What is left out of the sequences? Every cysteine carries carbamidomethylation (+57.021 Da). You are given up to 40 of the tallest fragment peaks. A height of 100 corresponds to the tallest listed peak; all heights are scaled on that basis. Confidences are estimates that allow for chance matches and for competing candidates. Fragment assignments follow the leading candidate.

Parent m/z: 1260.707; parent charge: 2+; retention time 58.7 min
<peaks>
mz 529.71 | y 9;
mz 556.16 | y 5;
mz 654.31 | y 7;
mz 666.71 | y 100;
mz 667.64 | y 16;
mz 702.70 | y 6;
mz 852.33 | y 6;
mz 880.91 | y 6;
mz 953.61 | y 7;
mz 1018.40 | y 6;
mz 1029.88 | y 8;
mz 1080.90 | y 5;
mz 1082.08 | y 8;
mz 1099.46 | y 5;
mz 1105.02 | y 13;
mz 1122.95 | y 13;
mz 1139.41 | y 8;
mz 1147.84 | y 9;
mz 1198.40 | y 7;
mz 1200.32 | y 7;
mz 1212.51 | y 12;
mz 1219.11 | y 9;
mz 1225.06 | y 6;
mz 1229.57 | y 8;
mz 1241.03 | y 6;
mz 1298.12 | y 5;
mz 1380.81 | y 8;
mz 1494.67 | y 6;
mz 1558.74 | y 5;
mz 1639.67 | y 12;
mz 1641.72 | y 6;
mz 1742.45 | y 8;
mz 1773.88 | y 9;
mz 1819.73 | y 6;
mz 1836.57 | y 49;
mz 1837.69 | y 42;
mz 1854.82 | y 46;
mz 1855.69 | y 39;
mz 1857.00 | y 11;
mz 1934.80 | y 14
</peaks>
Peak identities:
666.71  y6
667.64  y6 isotope
702.70  y13-H2O(2+)
953.61  b9-NH3
1099.46  b10
1122.95  y10
1147.84  y21(2+)
1212.51  b11
1380.81  b13-H2O
1494.67  b14-NH3
1854.82  b17
1855.69  b17 isotope
Hits:
1) ILNTPVQGM[+15.9949]ELSVIETLPPIIAR, fairly high
Formula: C113H194N28O34S
Bonds covered: 5 of 22
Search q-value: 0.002
From protein: RNA helicase (Tb05.45E22.770, Q57Z07)
Protein positions: 553-575
Organism: Trypanosoma brucei
Precursor neutral mass: 2519.399 Da
Stretches of unproven order: N3-E10, S12-V13, I14-L17, P18-R23

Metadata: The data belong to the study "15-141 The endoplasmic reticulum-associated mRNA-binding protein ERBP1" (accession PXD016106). The biological source of the sample is Trypanosoma brucei. The study characterises the Trypanosoma brucei ER-associated mRNA-binding protein ERBP1. Proteins co-purifying with TAP-tagged ERBP1 from bloodstream-form cells were identified by LC-MS in three independent experiments, with TAP-GFP cell lines as control. Sample details: material: bloodstream-form cells, affinity-purified protein complexes; extract: tandem affinity purification eluate. The peptides come from proteins digested with trypsin. Tandem mass spectra were obtained on LTQ Orbitrap by means of CID fragmentation. Fragment masses are of low resolution, good to about 0.5 m/z.